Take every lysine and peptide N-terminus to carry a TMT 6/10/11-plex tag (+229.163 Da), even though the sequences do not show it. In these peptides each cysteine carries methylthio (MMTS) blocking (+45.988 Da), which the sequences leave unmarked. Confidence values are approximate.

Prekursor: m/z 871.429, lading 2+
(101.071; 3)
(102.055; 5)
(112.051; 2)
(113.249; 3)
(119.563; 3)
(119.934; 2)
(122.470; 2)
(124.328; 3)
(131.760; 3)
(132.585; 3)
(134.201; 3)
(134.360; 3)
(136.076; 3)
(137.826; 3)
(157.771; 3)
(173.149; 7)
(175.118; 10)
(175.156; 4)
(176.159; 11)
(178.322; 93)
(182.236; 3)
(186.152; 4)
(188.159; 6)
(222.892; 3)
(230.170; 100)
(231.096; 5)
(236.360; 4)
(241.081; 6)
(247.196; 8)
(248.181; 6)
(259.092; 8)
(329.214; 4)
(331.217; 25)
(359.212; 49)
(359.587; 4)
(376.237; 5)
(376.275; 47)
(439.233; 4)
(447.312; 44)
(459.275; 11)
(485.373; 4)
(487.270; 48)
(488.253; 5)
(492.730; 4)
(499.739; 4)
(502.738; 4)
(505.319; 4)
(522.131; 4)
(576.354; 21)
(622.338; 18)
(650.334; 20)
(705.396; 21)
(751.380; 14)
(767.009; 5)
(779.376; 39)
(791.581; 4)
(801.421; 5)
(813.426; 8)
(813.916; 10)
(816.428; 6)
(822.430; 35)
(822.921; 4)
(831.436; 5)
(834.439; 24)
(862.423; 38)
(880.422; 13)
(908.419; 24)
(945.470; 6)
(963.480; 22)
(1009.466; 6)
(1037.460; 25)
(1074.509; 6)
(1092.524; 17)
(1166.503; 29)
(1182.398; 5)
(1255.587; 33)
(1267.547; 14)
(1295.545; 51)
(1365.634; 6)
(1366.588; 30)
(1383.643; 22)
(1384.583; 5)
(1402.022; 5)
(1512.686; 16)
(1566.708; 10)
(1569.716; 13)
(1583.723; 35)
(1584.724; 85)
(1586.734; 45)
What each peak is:
y1: 376.28
y2: 447.31
y3: 576.35
y4: 705.40
y5: 834.44
y6: 963.48
y7: 1092.52
y8: 1255.59
y9: 1383.64
b1: 359.21
b2: 487.27
b3: 650.33
b4: 779.38
b5: 908.42
b6: 1037.46
b7: 1166.50
b8: 1295.55
b9: 1366.59
y5-H2O: 816.43
y6-H2O: 945.47
y7-H2O: 1074.51
y9-H2O: 1365.63
a1: 331.22
a2: 459.28
a3: 622.34
a4: 751.38
a5: 880.42
a6: 1009.47
a8: 1267.55
prec-H2O++: 862.42
EE-CO internal: 231.10
EE-H2O internal: 241.08
EE internal: 259.09
imm. Q: 101.07
imm. E: 102.06
imm. Y: 136.08
whole tag: 230.17
Possible identities:
* EQYEEEQ(deam)EAK 99%
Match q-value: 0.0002

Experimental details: Source organism: Mus musculus. Sample conditions: strain: C57BL/6J; material: quadriceps muscle; extract: TiO2 phosphopeptide enrichment (acetyl-lysine flow-through); sex: female; mixed groups: young, aged, aged + Corylin, pooled reference. Digestion protease: trypsin. Run on Orbitrap Fusion Lumos.